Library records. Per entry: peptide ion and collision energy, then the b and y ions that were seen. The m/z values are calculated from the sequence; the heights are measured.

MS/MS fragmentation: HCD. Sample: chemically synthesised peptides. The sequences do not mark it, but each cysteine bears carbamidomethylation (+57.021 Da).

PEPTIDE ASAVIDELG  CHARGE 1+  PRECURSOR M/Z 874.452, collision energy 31
159.0764  4 b(2)+
230.1135  26 b(3)+
329.1819  100 b(4)+
442.2660  12 b(5)+
557.2930  13 b(6)+
686.3356  16 b(7)+
799.4196  6 b(8)+

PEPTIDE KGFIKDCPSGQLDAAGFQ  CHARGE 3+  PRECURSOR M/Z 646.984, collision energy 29
147.0764  100 y(1)+
186.1237  1 b(2)+
294.1448  21 y(2)+
333.1921  2 b(3)+
351.1663  5 y(3)+
422.2034  3 y(4)+
446.2762  10 b(4)+
574.3712  1 b(5)+
609.8004  8 b(11)++
666.3425  5 b(12)++
689.3981  1 b(6)+
723.8559  22 b(13)++
759.3745  19 b(14)++
794.8931  10 b(15)++
823.4037  29 b(16)++
849.4287  3 b(7)+
896.9380  8 b(17)++
1218.5936  2 b(11)+

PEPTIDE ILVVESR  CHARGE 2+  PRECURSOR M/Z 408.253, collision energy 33
175.1190  9 y(1)+
227.1754  23 b(2)+
262.1510  32 y(2)+
391.1936  11 y(3)+
490.2620  38 y(4)+
589.3304  100 y(5)+
702.4145  32 y(6)+

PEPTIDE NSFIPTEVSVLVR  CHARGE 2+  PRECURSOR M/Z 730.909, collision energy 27
202.0822  6 b(2)+
349.1506  51 b(3)+
462.2347  8 b(4)+
500.2953  10 y(9)++
556.8373  3 y(10)++
573.3719  2 y(5)+
672.4403  2 y(6)+
801.4828  1 y(7)+
902.5306  2 y(8)+
999.5833  100 y(9)+
1112.6674  8 y(10)+
1259.7358  3 y(11)+

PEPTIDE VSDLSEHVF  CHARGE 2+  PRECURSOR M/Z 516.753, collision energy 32
166.0863  88 y(1)+
187.1077  51 b(2)+
265.1547  9 y(2)+
302.1347  34 b(3)+
402.2136  58 y(3)+
467.2193  18 y(8)++
531.2562  12 y(4)+
618.2882  45 y(5)+
731.3723  31 y(6)+
768.3522  66 b(7)+
846.3992  56 y(7)+
933.4312  100 y(8)+

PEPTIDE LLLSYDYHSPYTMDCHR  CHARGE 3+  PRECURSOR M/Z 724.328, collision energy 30
175.1190  17 y(1)+
227.1754  71 b(2)+
312.1779  3 y(2)+
340.2595  3 b(3)+
427.2915  2 b(4)+
472.2085  31 y(3)+
540.2235  3 y(8)++
583.7395  3 y(9)++
587.2355  10 y(4)+
595.2980  2 b(10)++
652.2690  14 y(10)++
718.2759  10 y(5)+
733.8006  15 y(11)++
791.3141  7 y(12)++
819.3236  18 y(6)+
872.8458  11 y(13)++
916.3618  52 y(14)++
972.9038  60 y(15)++
982.3870  9 y(7)+
1029.4458  10 y(16)++
1079.4397  100 y(8)+
1166.4717  60 y(9)+
1303.5306  14 y(10)+

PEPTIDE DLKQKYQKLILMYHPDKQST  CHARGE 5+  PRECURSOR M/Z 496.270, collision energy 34
104.0524  8 Imm-M
120.0655  59 y(1)+
207.0975  25 y(2)+
229.1183  21 b(2)+
335.1561  5 y(3)+
338.1690  100 y(6)++
357.2133  6 b(3)+
382.5608  12 b(9)+++
388.7187  3 b(6)++
406.6985  24 y(7)++
407.1974  13 y(10)+++
420.2554  6 b(10)+++
452.7480  2 b(7)++
457.9501  2 b(11)+++
463.2511  9 y(4)+
485.2718  11 b(4)+
488.2302  14 y(8)++
516.7955  21 b(8)++
553.7504  31 y(9)++
573.3375  24 b(9)++
578.2780  10 y(5)+
601.6710  1 b(14)+++
610.2924  32 y(10)++
622.3257  2 y(15)+++
629.8795  10 b(10)++
666.8345  8 y(11)++
672.3643  1 b(16)+++
675.3308  44 y(6)+
686.4216  5 b(11)++
723.3765  3 y(12)++
751.9418  5 b(12)++
776.4301  3 b(6)+
787.4240  3 y(13)++
812.3897  5 y(7)+
833.4734  3 b(13)++
904.4887  3 b(7)+
975.4531  2 y(8)+
1106.4935  1 y(9)+

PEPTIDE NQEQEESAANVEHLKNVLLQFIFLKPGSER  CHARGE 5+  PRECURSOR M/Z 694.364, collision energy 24
243.1088  100 b(2)+
273.1375  13 y(5)++
372.1514  33 b(3)+
467.2613  7 y(8)++
500.2100  13 b(4)+
523.8033  13 y(9)++
545.2678  47 y(5)+
597.3375  27 y(10)++
629.2526  27 b(5)+
640.9731  7 b(17)+++
661.3668  47 y(11)++
673.3628  13 y(6)+
713.7527  7 y(18)+++
716.3624  13 b(19)+++
717.9088  60 y(12)++
756.7670  27 y(19)+++
758.2952  13 b(6)+
774.4509  33 y(13)++
789.7897  20 y(20)+++
827.8041  60 y(21)+++
845.3271  7 b(7)+
851.4831  60 y(22)+++
875.1622  40 y(23)+++
904.1728  53 y(24)+++
933.5153  7 y(8)+
947.1870  13 y(25)+++
990.2012  13 y(26)+++

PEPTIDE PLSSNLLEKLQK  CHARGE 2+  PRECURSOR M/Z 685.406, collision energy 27
147.1128  22 y(1)+
211.1441  59 b(2)+
275.1714  22 y(2)+
298.1761  29 b(3)+
385.2082  8 b(4)+
388.2554  21 y(3)+
493.3057  1 y(8)++
499.2511  10 b(5)+
516.3504  31 y(4)+
536.8217  3 y(9)++
548.3240  4 b(10)++
580.3377  76 y(10)++
612.3351  42 b(6)+
636.8797  36 y(11)++
645.3930  29 y(5)+
725.4192  14 b(7)+
758.4771  43 y(6)+
854.4618  17 b(8)+
871.5612  16 y(7)+
982.5568  10 b(9)+
985.6041  16 y(8)+
1072.6361  26 y(9)+
1095.6409  20 b(10)+
1159.6681  100 y(10)+
1223.6995  15 b(11)+
1272.7522  13 y(11)+

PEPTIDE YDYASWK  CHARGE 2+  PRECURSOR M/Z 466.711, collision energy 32
147.1128  46 y(1)+
279.0975  49 b(2)+
327.6659  3 y(5)++
333.1921  36 y(2)+
420.2242  49 y(3)+
442.1609  3 b(3)+
491.2613  49 y(4)+
654.3246  100 y(5)+
769.3515  69 y(6)+

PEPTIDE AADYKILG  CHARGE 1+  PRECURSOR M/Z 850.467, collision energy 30
143.0815  4 b(2)+
258.1085  58 b(3)+
421.1718  34 b(4)+
430.3024  10 y(4)+
549.2667  26 b(5)+
593.3657  8 y(5)+
662.3508  100 b(6)+
775.4349  32 b(7)+